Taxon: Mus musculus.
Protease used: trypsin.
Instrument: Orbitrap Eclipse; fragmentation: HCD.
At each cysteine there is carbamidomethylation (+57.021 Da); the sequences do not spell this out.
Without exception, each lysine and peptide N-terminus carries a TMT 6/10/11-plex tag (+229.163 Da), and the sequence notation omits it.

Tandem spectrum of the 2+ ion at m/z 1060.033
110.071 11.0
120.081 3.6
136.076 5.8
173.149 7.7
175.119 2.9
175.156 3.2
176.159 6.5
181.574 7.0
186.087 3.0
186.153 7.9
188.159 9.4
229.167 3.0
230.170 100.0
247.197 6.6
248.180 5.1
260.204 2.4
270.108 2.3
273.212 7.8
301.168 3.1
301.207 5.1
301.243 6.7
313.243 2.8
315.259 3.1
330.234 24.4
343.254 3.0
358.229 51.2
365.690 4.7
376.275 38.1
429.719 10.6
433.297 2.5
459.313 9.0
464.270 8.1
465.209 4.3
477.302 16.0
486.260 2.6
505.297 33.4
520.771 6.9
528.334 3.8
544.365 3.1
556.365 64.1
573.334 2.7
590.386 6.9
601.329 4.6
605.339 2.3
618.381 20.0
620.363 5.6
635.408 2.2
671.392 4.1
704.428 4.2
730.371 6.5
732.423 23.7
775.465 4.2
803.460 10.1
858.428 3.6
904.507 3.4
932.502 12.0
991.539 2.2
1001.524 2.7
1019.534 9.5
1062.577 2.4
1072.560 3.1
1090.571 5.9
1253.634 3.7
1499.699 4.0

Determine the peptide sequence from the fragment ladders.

For precursor m/z 1060.033 and charge 2+: neutral mass 2118.051 Da.

Stepping through the b ions from the N-terminus, beginning from a proton (1.007):
b1 358.229: +357.222 = Q with the terminal +229.16
b2 505.297: +147.068 = F
b3 618.381: +113.084 = L/I
b4 732.423: +114.042 = N
b5 803.460: +71.037 = A
b6 932.502: +129.042 = E
b7 1019.534: +87.032 = S
b8 1090.571: +71.037 = A
b9 1253.634: +163.063 = Y
b11 1499.699: +246.065 = a mass that would fit D + M
The whole peptide (MH+ - H2O) lies 601.35 above the last b ion, matching an unread stretch

Result: QFLNAESAY[246.065][601.35], incomplete where a mass is shown. Mass does not tell L from I, so L stands for either.

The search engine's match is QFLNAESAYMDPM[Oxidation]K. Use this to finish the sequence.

MD weighs 246.067, for the gap of 246.065.
PM[Oxidation]K[TMT6plex] weighs 601.346, for the gap of 601.35.
The peptide's calculated mass is 2118.053 Da.

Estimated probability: 95%
Labelled peaks:
* 230.170 = whole tag
* 556.365 = y3-64
* 358.229 = b1
* 376.275 = y1
* 505.297 = b2
* 330.234 = a1
* 732.423 = b4
* 618.381 = b3
* 477.302 = a2
* 932.502 = b6
* 803.460 = b5
* 1019.534 = b7
* 459.313 = y2-64
* 590.386 = a3
* 1090.571 = b8
* 136.076 = Imm-Y
* 620.363 = y3
* 704.428 = a4
* 775.465 = a5
* 671.392 = y4-64
* 1499.699 = b11
* 1253.634 = b9
* 120.081 = Imm-F
* 904.507 = a6
* 1072.560 = b8-18
* 186.087 = internal-NA
* 1001.524 = b7-18
* 1062.577 = a8
* 991.539 = a7